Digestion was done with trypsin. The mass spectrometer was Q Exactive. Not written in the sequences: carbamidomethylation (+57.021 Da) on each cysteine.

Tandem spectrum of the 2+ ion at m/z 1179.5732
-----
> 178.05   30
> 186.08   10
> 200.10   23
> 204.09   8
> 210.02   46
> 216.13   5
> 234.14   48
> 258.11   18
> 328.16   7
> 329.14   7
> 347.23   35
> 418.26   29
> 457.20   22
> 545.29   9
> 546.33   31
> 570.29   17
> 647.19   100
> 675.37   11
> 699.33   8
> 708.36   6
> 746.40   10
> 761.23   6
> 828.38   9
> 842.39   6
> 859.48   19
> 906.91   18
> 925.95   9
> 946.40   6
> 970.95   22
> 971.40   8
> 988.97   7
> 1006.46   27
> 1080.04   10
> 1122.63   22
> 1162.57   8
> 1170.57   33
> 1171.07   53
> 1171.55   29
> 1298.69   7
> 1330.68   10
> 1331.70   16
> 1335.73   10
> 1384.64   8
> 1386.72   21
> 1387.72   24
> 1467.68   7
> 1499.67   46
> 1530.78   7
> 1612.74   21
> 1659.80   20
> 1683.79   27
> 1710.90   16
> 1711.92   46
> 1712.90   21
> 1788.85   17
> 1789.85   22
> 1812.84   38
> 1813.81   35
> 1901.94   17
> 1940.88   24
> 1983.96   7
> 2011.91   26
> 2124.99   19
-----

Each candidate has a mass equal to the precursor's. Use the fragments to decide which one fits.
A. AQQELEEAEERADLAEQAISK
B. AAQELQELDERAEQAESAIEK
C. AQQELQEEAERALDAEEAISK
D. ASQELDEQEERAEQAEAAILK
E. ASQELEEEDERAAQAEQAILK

The answer is A.

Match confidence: firm, 99%
Peak annotations:
* 1171.07 = p-NH3(2+)
* 234.14 = y2
* 1499.67 = b13
* 1812.84 = b16
* 347.23 = y3
* 1170.57 = p-H2O(2+)
* 546.33 = y5
* 418.26 = y4
* 1006.46 = b18(2+)
* 1683.79 = b15
* 2011.91 = b18
* 1940.88 = b17
* 200.10 = b2
* 1789.85 = y16 iso1
* 457.20 = b4
* 970.95 = b17(2+)
* 1612.74 = b14
* 1659.80 = y15
* 859.48 = y8
* 2124.99 = b19
* 258.11 = internal-QE
* 906.91 = b16(2+)
* 570.29 = b5
* 1788.85 = y16
* 1901.94 = y17
* 1331.70 = y12 iso1
* 675.37 = y6
* 746.40 = y7
* 1330.68 = y12
* 1080.04 = y19(2+)
* 828.38 = b7
* 699.33 = b6
* 1384.64 = b12
* 328.16 = b3
* 1530.78 = y14
* 329.14 = internal-AEQ
* 842.39 = b15(2+)
* 216.13 = y2-H2O